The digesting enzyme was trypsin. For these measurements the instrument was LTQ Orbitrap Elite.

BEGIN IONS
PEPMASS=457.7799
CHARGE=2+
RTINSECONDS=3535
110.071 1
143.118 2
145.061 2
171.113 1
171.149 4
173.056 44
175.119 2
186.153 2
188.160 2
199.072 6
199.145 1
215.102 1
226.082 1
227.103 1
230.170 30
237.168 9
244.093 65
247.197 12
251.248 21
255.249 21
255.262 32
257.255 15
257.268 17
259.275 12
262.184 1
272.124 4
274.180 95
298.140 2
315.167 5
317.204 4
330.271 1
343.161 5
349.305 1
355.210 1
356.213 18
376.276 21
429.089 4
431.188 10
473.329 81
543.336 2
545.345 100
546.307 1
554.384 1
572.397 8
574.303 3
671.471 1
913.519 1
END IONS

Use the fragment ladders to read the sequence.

The neutral mass calculated from the precursor m/z 457.7799 and charge 2+ is 913.545 Da.

In the y series, reading runs from the C-terminus and begins at water plus a proton (19.018):
y1 376.276: +357.258 = K(+229.16)
y2 473.329: +97.053 = P
y3 572.397: +99.068 = V
y4 671.471: +99.074 = V
Delta (MH+ - last y): 243.08 = possibly D + Q, or E + N, or G + W (order not shown)

b fragments, read from the N-terminus, starting with one proton (1.007):
b2 173.056: +172.049 = possibly D + G (order not shown)
b3 244.093: +71.037 = A
b4 343.161: +99.068 = V
From the final b ion to the whole peptide (MH+ minus water): 553.38 = a gap (residues unknown)

Reading, N- to C-terminus: [172.049]AVVPK[TMT6plex] (unresolved stretches are given as masses).

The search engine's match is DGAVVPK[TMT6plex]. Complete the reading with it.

The gap of 172.049 is DG, calculated 172.048.
The peptide's calculated mass is 913.544 Da.

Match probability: 0.98
Marked peaks:
145.061 → a2
173.056 → b2
226.082 → b3-H2O
230.170 → cleaved tag
244.093 → b3
315.167 → a4
343.161 → b4
376.276 → y1
473.329 → y2
554.384 → y3-H2O
572.397 → y3
671.471 → y4